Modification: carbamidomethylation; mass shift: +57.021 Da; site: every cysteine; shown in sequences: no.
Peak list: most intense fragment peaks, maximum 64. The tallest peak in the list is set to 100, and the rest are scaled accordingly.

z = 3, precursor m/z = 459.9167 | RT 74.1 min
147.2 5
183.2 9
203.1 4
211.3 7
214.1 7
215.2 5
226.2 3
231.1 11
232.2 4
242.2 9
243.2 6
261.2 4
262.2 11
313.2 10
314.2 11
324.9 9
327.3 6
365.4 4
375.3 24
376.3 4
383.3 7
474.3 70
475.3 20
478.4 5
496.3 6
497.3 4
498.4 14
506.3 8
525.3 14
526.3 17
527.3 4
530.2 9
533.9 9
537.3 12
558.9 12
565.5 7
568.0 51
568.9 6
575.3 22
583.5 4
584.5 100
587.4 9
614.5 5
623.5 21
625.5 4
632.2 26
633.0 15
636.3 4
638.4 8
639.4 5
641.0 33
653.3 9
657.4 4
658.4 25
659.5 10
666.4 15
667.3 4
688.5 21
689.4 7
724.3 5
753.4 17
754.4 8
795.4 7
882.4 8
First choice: PLTALSEEDFKK
Probability: 0.99
Other candidates: none
Chemical formula: C62H100N14O21; Theoretical neutral mass: 1376.7187 Da; From protein: Type 2 DNA topoisomerase 6 subunit B (top6B, Q6MJB6); Residues: 287-298
What each peak is:
147.2 y1
183.2 a2
211.3 b2
383.3 b4
478.4 b5-H2O
496.3 b5
498.4 y8(2+)
533.9 y9(2+)
537.3 y4
583.5 b6
584.5 y10(2+)
641.0 y11(2+)
666.4 y5
667.3 y5 isotope
795.4 y6
882.4 y7

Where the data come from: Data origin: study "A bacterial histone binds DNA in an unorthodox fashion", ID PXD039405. Experimental condition: organism: Bdellovibrio bacteriovorus; material: cells; extract: sucrose gradient top fraction (soluble cytosolic proteins); method: LTQ Orbitrap Velos, CID, 120 min stepped gradient. Proteins were cut into peptides with trypsin. Peptides were fragmented with CID. The fragment scans are low resolution (about ±0.5 m/z).